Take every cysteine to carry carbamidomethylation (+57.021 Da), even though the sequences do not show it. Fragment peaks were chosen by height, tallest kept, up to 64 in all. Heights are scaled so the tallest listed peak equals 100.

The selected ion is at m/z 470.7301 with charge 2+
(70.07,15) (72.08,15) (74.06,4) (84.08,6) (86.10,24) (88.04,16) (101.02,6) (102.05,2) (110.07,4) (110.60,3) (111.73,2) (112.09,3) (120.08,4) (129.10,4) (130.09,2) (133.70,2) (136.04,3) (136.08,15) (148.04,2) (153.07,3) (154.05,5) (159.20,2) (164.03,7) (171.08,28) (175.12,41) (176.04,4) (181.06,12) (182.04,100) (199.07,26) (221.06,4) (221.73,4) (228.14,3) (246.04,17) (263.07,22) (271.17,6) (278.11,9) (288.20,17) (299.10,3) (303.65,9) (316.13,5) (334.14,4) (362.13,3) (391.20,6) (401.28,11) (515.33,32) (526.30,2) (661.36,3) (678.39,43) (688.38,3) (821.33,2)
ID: DM[Oxidation]YNIIR, very strong
Mods: oxidation on M2 | Formula: C40H65N11O13S | Calculated monoisotopic mass: 939.4484 Da | Mass error: -2.9 ppm | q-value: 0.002
Assignments: 86.10 immonium L/I | 88.04 a1 | 112.09 immonium R-NH3 | 136.08 immonium Y | 175.12 y1 | 199.07 b2-CH4SO | 228.14 internal NI | 263.07 b2 | 271.17 y2-NH3 | 278.11 internal YN | 288.20 y2 | 362.13 b3-CH4SO | 391.20 internal YNI | 401.28 y3 | 515.33 y4 | 661.36 y5-NH3 | 678.39 y5

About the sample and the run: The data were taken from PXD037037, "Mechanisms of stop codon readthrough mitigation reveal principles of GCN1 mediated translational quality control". Species in the dataset: Caenorhabditis elegans and Homo sapiens. Protease for the digest: trypsin. Precursors were fragmented using HCD; instrument: Q Exactive HF.